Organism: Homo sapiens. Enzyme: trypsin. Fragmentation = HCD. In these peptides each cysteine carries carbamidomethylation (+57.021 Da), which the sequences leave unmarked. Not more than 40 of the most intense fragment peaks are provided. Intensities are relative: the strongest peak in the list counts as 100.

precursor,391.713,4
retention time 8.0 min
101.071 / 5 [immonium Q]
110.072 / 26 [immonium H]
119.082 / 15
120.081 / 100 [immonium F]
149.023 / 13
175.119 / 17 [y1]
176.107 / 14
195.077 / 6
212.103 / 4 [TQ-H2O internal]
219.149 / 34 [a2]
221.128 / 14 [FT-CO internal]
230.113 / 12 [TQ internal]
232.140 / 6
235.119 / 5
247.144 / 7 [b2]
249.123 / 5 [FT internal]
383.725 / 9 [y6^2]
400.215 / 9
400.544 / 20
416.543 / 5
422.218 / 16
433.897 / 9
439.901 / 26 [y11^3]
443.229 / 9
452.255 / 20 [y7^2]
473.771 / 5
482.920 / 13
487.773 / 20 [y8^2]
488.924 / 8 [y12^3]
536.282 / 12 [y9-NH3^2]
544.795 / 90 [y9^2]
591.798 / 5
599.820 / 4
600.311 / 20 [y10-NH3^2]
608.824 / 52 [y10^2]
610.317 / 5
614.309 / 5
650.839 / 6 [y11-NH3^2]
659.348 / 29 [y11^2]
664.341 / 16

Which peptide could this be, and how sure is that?
VFTQNAHLANHRR (0.99)

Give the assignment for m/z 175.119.
For m/z 175.119, the assignment is y1: the last residue (R), charge 1+.

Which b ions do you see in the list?
b2.

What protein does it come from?
Zinc finger protein 160 (ZNF160, Q9HCG1), residues 741 to 753.